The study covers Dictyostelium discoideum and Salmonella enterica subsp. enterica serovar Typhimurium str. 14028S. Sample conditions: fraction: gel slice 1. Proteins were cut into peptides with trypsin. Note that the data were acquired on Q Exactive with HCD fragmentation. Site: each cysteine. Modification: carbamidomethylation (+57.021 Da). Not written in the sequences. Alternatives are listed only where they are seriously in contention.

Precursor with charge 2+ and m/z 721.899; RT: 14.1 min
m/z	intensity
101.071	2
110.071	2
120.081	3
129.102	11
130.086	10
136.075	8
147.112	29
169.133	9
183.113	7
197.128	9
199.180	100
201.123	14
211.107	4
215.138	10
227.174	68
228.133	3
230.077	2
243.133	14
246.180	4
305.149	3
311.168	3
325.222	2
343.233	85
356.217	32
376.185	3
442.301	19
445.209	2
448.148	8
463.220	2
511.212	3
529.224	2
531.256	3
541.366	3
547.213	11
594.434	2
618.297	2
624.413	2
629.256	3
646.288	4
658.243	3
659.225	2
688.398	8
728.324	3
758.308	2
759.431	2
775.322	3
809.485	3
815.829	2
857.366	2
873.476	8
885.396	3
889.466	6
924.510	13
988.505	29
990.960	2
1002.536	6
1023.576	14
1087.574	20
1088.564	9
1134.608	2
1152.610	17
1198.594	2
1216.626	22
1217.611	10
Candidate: LLEVDNAM[Oxidation]VVPVK (0.99)
Chemical formula: C64H111N15O20S; Matched intensity: 78%; Cleavages seen: 11 of 12; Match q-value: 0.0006
Matched peaks: 129.102 y1-H2O, 130.086 y1-NH3, 147.112 y1, 169.133 internal-VP-CO, 197.128 internal-VP, 199.180 a2, 215.138 internal-LE-CO, 227.174 b2, 230.077 internal-DN, 243.133 internal-LE, 246.180 y2, 325.222 y3-H2O, 343.233 y3, 356.217 b3, 442.301 y4, 448.148 internal-DNAM[Oxidation], 541.366 y5, 688.398 y6, 759.431 y7, 809.485 y8-CH4SO, 873.476 y8, 885.396 b8-NH3, 924.510 y9-CH4SO, 988.505 y9, 1023.576 y10-CH4SO, 1087.574 y10, 1198.594 y11-H2O, 1216.626 y11